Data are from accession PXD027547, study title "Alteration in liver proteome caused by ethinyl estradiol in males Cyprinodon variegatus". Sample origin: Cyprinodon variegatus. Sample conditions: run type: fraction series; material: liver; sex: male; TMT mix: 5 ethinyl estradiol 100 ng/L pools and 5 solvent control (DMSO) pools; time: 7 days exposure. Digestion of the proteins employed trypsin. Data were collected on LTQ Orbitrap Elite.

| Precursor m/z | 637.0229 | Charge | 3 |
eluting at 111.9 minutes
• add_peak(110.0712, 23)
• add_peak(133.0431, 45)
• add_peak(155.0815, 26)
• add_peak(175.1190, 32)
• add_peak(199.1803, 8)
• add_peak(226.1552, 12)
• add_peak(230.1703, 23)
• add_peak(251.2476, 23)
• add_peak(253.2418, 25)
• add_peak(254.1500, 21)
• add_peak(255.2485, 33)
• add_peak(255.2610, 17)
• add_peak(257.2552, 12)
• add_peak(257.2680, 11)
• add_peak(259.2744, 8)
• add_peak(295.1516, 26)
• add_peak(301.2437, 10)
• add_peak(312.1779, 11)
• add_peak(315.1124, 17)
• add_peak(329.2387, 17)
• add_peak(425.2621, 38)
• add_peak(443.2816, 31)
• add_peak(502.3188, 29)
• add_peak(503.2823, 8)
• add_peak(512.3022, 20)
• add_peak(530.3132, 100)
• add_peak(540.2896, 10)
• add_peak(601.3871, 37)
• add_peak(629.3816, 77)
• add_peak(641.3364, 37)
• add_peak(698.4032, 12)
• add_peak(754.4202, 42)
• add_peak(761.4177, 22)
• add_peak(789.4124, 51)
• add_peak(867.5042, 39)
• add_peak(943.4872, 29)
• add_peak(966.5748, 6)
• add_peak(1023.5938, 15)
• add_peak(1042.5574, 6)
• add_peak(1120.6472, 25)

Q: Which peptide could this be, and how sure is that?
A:
- [+229.1629]-VNSVC[+57.0215]PGVIITDIHR	99%

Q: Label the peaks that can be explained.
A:
110.0712	imm H
133.0431	imm C(cam)
155.0815	internal PG
175.1190	y1
230.1703	whole tag
254.1500	internal PGV
295.1516	y2-NH3
301.2437	a1
312.1779	y2
315.1124	internal C[+57.0215]PG
329.2387	b1
425.2621	y3
443.2816	b2
502.3188	a3
512.3022	y9 2+
530.3132	b3
540.2896	y4
601.3871	a4
629.3816	b4
641.3364	y5
754.4202	y6
761.4177	a5
789.4124	b5
867.5042	y7
943.4872	b7
966.5748	y8
1023.5938	y9
1042.5574	b8
1120.6472	y10